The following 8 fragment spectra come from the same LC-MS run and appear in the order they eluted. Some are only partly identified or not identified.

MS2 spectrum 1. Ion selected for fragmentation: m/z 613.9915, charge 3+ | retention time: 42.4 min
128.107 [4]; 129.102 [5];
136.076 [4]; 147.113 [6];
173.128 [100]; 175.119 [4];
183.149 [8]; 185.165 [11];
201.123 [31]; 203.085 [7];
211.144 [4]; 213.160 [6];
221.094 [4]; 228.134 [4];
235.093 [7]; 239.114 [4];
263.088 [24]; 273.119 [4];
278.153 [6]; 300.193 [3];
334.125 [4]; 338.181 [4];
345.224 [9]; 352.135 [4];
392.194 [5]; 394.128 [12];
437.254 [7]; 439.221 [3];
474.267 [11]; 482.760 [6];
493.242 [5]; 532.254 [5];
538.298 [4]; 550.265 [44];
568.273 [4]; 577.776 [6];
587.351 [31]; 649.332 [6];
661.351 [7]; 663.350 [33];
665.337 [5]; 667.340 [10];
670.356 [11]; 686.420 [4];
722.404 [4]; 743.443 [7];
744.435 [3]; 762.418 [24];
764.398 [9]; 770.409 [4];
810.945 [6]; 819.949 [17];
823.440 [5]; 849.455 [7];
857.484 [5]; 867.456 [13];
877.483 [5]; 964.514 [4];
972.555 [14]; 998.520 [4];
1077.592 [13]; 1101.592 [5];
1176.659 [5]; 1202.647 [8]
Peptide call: LVMHQLTC(+57.02)NGVLEGIR (almost certain)
Formula: C78H134N24O23S2 | Calculated monoisotopic mass: 1838.9495 Da | Protein: Myosin heavy chain, muscle (PSYICH_LOCUS1747, A0A9P0CBR1) | Termini: one end was not made by the enzyme
Interpreted peaks: y1+ at 175.119; a2+ at 185.165; b2+ at 213.160; y3+ at 345.224; y4+ at 474.267; b10++ at 577.776; y5+ at 587.351; y6+ at 686.420; b6+ at 722.404; y7+ at 743.443; y8+ at 857.484

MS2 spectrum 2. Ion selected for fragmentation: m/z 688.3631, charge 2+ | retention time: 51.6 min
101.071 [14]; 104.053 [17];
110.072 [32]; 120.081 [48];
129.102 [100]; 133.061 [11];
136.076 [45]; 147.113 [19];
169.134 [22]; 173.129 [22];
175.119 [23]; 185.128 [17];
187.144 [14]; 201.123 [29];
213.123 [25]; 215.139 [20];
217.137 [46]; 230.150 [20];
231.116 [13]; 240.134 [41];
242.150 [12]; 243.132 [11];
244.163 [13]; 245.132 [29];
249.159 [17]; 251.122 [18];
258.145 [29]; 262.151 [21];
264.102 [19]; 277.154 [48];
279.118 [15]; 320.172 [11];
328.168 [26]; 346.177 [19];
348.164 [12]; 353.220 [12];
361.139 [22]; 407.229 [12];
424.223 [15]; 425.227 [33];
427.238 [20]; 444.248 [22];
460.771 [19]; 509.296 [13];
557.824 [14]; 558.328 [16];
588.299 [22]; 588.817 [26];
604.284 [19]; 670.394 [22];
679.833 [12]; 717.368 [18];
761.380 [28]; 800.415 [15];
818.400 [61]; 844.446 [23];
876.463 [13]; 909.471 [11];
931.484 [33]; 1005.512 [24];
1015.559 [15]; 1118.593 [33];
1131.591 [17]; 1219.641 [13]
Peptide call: LMDPNGILNPYK as its M+1 isotope (about even)
Interpreted peaks: imm M at 104.053; y1-H2O+ at 129.102; imm Y at 136.076; y1+ at 147.113; a2+ at 217.137; b2+ at 245.132; y3+ at 407.229; y9+ at 1015.559

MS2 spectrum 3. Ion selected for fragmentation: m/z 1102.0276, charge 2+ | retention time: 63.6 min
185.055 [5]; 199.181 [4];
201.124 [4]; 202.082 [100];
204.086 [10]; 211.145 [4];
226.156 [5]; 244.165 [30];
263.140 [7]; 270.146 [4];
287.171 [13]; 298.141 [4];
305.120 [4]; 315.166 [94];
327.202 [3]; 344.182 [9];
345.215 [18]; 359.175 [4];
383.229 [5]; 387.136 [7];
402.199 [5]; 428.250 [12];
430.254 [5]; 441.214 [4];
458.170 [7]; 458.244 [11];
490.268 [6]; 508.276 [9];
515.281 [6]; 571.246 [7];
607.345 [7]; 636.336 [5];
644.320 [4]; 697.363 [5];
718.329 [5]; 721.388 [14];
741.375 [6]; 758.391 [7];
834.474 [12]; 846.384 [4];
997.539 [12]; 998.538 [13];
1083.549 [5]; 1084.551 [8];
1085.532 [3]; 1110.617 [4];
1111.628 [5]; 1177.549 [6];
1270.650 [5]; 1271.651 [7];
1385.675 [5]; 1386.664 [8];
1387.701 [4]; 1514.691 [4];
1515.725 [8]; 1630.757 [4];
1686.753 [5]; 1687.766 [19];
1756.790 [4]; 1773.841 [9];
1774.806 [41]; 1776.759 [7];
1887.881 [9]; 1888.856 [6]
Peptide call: SNIISGDEDC(+57.02)LYLNVYTPK as its M+2 isotope (almost certain)
Formula: C96H149N23O34S | Calculated monoisotopic mass: 2200.0358 Da | Protein: Carboxylic ester hydrolase (PSYICH_LOCUS3523, A0A9P0CM68)
Interpreted peaks: b2-NH3+ at 185.055; int IS at 201.124; b2+ at 202.082; y2-H2O+ at 226.156; y2+ at 244.165; int VY at 263.140; a3+ at 287.171; b3-NH3+ at 298.141; b3+ at 315.166; y3-H2O+ at 327.202; y3+ at 345.215; b4+ at 428.250; y4-H2O+ at 490.268; y4+ at 508.276; b5+ at 515.281; y5+ at 607.345; y6+ at 721.388; y7+ at 834.474; y8+ at 997.539; y8+ isotope at 998.538; y9+ at 1110.617; y9+ isotope at 1111.628; y10+ at 1270.650; y10+ isotope at 1271.651; y11+ at 1385.675; y14+ at 1686.753; y14+ isotope at 1687.766

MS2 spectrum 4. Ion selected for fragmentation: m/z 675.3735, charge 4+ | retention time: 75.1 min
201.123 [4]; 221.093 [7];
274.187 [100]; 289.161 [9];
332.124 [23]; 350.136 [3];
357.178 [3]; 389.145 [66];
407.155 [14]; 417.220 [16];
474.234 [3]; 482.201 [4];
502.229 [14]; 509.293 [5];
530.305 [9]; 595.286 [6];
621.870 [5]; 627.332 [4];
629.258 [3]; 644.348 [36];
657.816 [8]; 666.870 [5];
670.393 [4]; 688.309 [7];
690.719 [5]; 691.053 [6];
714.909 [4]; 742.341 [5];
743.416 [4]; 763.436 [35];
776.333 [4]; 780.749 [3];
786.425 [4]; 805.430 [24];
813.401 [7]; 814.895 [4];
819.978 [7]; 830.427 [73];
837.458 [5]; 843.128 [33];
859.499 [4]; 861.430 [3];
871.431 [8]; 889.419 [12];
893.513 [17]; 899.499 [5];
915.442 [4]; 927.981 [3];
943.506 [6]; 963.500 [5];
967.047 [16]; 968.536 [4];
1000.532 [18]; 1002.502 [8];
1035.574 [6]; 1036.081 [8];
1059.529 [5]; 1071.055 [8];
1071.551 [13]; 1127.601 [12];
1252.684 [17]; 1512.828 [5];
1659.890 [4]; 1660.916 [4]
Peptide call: AVIGEGTHFFIPWVQRPIIFDVR as its M+1 isotope (almost certain)
Formula: C130H193N33O30 | Calculated monoisotopic mass: 2696.4591 Da | Protein: Prohibitin (PSYICH_LOCUS6938, A0A9P0CPU5)
Interpreted peaks: y2+ at 274.187; int IGEG at 357.178; y12+++ at 509.293; y10++ at 621.870; y16+++ at 690.719; y16+++ isotope at 691.053; y11++ at 714.909; y18+++ at 743.416; y12++ at 763.436; y19+++ at 786.425; y20+++ at 805.430; y13++ at 819.978; y21+++ at 843.128; y7+ at 859.499; y14++ at 893.513; y15++ at 967.047; y16++ at 1035.574; y16++ isotope at 1036.081; b10+ at 1059.529

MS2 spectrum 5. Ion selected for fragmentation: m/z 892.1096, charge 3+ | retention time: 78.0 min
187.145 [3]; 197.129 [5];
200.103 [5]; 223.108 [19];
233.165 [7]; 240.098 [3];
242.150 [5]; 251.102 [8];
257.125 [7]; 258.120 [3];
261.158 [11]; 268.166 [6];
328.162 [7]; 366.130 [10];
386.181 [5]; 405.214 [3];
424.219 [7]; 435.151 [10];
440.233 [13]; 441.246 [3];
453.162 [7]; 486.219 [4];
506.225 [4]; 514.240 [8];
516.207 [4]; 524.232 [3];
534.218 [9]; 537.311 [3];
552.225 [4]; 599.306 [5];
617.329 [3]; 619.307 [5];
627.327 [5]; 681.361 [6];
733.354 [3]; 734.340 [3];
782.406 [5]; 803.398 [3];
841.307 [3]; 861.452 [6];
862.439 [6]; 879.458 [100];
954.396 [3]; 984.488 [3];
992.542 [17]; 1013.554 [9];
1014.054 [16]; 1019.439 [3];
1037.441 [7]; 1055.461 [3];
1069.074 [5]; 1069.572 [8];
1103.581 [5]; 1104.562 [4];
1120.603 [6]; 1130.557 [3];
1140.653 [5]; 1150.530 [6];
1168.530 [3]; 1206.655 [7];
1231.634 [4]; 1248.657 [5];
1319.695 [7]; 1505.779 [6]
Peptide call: SYDSVSSDITIWAQQIPTGSLYNK as its M+1 isotope (almost certain)
Formula: C119H181N29O41 | Calculated monoisotopic mass: 2672.2970 Da | Protein: Carboxypeptidase Q (PSYICH_LOCUS3132, A0A9P0CGI2)
Interpreted peaks: int AQ at 200.103; a2+ at 223.108; int QI at 242.150; b2+ at 251.102; int QQ at 257.125; y2+ at 261.158; int AQQ at 328.162; b3+ at 366.130; int WAQ at 386.181; y3+ at 424.219; b4-H2O+ at 435.151; y8++ at 440.233; int AQQI at 441.246; b4+ at 453.162; int WAQQ at 514.240; a5+ at 524.232; b5-H2O+ at 534.218; y4+ at 537.311; b5+ at 552.225; int PTGSLY at 619.307; y6+ at 681.361; y7+ at 782.406; y8-H2O+ at 861.452; y8-NH3+ at 862.439; y8+ at 879.458; b9+ at 954.396; y9+ at 992.542; b10-H2O+ at 1037.441; b10+ at 1055.461; y10-NH3+ at 1103.581; y10+ at 1120.603; b11-H2O+ at 1150.530; b11+ at 1168.530; y11-NH3+ at 1231.634; y11+ at 1248.657; y12+ at 1319.695; y13+ at 1505.779

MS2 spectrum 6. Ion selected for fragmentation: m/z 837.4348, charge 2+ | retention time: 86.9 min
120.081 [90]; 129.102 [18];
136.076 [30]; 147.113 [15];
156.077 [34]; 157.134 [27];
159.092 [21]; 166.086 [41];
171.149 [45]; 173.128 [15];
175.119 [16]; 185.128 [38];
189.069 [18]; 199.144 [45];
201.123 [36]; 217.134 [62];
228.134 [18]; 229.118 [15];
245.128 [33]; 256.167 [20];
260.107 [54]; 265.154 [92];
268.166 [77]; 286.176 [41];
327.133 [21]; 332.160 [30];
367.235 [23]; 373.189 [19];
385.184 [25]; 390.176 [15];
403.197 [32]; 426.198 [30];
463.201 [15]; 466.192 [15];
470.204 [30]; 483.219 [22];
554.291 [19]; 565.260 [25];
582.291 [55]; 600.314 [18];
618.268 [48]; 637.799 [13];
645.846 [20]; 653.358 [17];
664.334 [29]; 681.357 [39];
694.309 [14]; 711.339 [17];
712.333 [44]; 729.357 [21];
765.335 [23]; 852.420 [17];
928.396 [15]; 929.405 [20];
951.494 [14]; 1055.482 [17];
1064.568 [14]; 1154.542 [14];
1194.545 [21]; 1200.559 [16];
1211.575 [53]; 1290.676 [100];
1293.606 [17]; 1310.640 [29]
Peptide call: GMALNLEPDNVGVVVF (almost certain)
Formula: C75H120N18O23S | Calculated monoisotopic mass: 1672.8494 Da | Protein: ATP synthase subunit alpha (PSYICH_LOCUS15136, A0A9P0DC57) | Termini: one end was not made by the enzyme
Interpreted peaks: imm F at 120.081; y1+ at 166.086; b2+ at 189.069; int VGV at 256.167; b3+ at 260.107; y2+ at 265.154; b4+ at 373.189; int PDNV at 426.198; b5-NH3+ at 470.204; int PDNVG at 483.219; int PDNVGV at 582.291; b6+ at 600.314; b7-NH3+ at 712.333; b7+ at 729.357; b10+ at 1055.482; b11+ at 1154.542; b12-NH3+ at 1194.545; b12+ at 1211.575; b13-NH3+ at 1293.606; b13+ at 1310.640

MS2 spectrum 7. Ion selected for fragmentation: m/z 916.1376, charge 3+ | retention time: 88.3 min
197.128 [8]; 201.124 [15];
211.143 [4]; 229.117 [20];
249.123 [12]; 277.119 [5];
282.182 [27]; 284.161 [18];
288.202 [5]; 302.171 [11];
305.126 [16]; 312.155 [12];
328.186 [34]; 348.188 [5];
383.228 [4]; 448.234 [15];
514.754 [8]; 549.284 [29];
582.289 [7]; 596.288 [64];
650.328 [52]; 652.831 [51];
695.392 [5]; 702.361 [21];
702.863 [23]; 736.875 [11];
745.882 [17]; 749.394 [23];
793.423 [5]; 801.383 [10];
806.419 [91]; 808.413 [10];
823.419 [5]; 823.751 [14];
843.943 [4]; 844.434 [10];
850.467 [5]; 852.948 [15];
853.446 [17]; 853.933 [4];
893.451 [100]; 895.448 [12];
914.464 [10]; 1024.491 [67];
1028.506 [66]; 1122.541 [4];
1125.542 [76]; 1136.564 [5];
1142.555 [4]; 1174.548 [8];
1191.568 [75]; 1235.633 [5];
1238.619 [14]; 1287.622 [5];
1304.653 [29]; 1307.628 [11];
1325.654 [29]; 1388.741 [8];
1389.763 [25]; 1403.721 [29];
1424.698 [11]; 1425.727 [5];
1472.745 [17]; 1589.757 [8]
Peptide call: IPAPSYGDLNYLVSLTM(+15.99)SGVTTC(+57.02)LR as its M+2 isotope (highly likely) or PIAPSYGDLNYLVSLTM(+15.99)SGVTTC(+57.02)LR as its M+2 isotope (less likely)
The order of two neighbouring residues is in doubt.
Formula: C120H194N30O39S2 | Calculated monoisotopic mass: 2743.3561 Da | Protein: Tubulin beta chain (PSYICH_LOCUS1766, A0A9P0CFZ7)
Interpreted peaks under the best match: int SL at 201.124; b2+ at 211.143; int DL at 229.117; b3+ at 282.182; int SLT-H2O at 284.161; y2+ at 288.202; int SLT at 302.171; y3+ at 448.234; y4+ at 549.284; y5+ at 650.328; y6+ at 749.394; b8+ at 801.383; y7+ at 806.419; y8+ at 893.451; b9+ at 914.464; b10+ at 1028.506; b11-NH3+ at 1174.548; b11+ at 1191.568; b12-NH3+ at 1287.622; b12+ at 1304.653; y24-NH3++ at 1307.628; b13+ at 1403.721; b14-H2O+ at 1472.745

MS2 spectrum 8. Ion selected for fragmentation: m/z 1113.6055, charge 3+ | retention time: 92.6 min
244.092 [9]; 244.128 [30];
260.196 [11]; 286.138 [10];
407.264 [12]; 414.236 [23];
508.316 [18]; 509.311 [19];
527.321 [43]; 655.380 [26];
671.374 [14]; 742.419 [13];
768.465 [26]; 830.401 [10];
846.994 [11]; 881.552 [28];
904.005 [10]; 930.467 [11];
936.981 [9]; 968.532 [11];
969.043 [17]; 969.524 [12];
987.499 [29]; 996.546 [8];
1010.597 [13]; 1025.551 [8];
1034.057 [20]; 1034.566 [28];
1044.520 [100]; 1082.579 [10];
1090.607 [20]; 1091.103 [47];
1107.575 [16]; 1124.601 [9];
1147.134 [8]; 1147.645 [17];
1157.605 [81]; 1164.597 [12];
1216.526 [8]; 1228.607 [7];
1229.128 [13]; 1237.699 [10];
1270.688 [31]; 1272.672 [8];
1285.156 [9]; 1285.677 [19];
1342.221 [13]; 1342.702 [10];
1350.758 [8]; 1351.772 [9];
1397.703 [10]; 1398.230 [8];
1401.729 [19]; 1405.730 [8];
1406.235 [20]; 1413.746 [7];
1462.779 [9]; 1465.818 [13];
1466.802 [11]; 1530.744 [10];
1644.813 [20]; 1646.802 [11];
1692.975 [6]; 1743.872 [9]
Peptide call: VADKIQLIENLLDKVNEMIIGGGMAYTFLK as its M+2 isotope (highly likely)
Formula: C151H250N36O44S2 | Calculated monoisotopic mass: 3335.7873 Da
Interpreted peaks: int EN at 244.092; int DK at 244.128; y2+ at 260.196; b3+ at 286.138; y3+ at 407.264; b4+ at 414.236; y4+ at 508.316; b5-H2O+ at 509.311; b5+ at 527.321; b6+ at 655.380; y5+ at 671.374; y6+ at 742.419; b7+ at 768.465; b15++ at 846.994; b8+ at 881.552; b16++ at 904.005; y8+ at 930.467; b17++ at 968.532; y9+ at 987.499; b9+ at 1010.597; b18-NH3++ at 1025.551; b18++ at 1034.057; b18++ isotope at 1034.566; y10+ at 1044.520; b19++ at 1090.607; b19++ isotope at 1091.103; b20++ at 1147.134; b20++ isotope at 1147.645; y11+ at 1157.605; b11+ at 1237.699; y12+ at 1270.688; y23++ at 1285.156; y13+ at 1401.729; y25++ at 1405.730; b26-H2O++ at 1406.235; b13+ at 1465.818; y14+ at 1530.744; y15+ at 1644.813; b15+ at 1692.975; y16+ at 1743.872

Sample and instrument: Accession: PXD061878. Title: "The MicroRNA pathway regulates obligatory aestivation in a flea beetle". Sample from Psylliodes chrysocephalus. Sample conditions: material: whole body, adult females (pool of 4). Protease used: trypsin. Spectra from Q Exactive, fragmentation method HCD.